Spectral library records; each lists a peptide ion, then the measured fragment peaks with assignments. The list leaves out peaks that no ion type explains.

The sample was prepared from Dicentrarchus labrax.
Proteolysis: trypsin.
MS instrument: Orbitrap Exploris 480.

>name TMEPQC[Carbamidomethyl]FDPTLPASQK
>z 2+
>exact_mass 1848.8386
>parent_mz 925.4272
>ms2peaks
129.102,10.03 = y1-H2O | 147.113,8.43 = y1 | 198.123,7.51 = internal PQ-CO | 205.100,30.37 = a2 |
226.119,37.54 = internal PQ | 233.095,21.18 = b2 | 362.139,19.53 = b3 | 362.204,11.11 = y3 |
386.148,14.99 = internal PQC[Carbamidomethyl] | 512.285,6.34 = y5-H2O | 530.293,100.00 = y5 | 533.220,5.21 = internal PQC[Carbamidomethyl]F |
643.379,7.80 = y6 | 648.244,30.28 = internal PQC[Carbamidomethyl]FD | 736.346,6.18 = y13-NH3++ | 744.860,33.72 = y13++ |
841.478,68.00 = y8 | 956.506,20.98 = y9 | 1103.573,25.04 = y10 | 1263.605,25.53 = y11 |
1488.719,20.09 = y13
Reliability: near certain, 99%

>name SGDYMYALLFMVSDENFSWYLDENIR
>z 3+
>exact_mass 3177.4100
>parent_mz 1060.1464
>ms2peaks
120.081,72.16 = imm(F) | 136.075,69.63 = imm(Y) | 159.092,63.65 = imm(W) | 175.119,52.88 = y1 |
228.135,15.70 = internal NI | 260.086,17.53 = b3 | 261.159,13.10 = internal LF | 402.248,17.65 = y3 |
423.146,12.94 = b4 | 531.289,37.88 = y4 | 554.191,15.29 = b5 | 646.316,54.91 = y5 |
759.400,73.39 = y6 | 770.280,13.33 = b7-H2O | 788.287,20.28 = b7 | 901.371,25.67 = b8 |
922.462,100.00 = y7 | 1014.457,20.65 = b9 | 1108.540,60.89 = y8 | 1195.574,80.44 = y9 |
1456.688,17.13 = y11 | 1787.788,19.98 = y14
Reliability: near certain, 99%

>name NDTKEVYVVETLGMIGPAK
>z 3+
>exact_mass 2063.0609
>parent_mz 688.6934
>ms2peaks
129.102,50.81 = y1-H2O | 130.086,17.25 = y1-NH3 | 136.076,70.21 = imm(Y) | 147.113,40.72 = y1 |
201.124,21.27 = y2-NH3 | 315.203,32.03 = y3 | 372.225,66.91 = y4 | 485.309,26.48 = y5 |
673.369,100.00 = y7 | 786.455,29.56 = y8 | 850.393,55.72 = b7 | 887.501,37.63 = y9 |
949.463,67.97 = b8 | 1016.545,32.12 = y10 | 1048.531,17.22 = b9
Reliability: near certain, 99%

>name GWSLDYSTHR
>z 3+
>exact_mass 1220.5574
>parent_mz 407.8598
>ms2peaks
136.075,14.86 = imm(Y) | 159.092,9.20 = imm(W) | 173.128,100.00 = internal SL-CO | 175.119,15.52 = y1 |
201.123,24.30 = internal SL | 216.113,54.49 = a2 | 229.118,4.79 = internal LD | 244.108,26.07 = b2 |
251.102,7.84 = internal YS | 279.098,2.24 = internal DY | 298.140,2.63 = internal SLD-H2O | 312.176,6.66 = y2 |
316.150,16.36 = internal SLD | 332.164,7.68 = y5++ | 389.676,10.96 = y6++ | 413.225,12.26 = y3 |
437.212,2.17 = y7-H2O++ | 446.220,4.90 = y7++ | 489.734,9.97 = y8++ | 500.257,31.71 = y4 |
663.321,34.50 = y5 | 760.339,4.54 = y6-H2O | 761.324,5.44 = y6-NH3 | 778.347,74.41 = y6
Reliability: near certain, 98%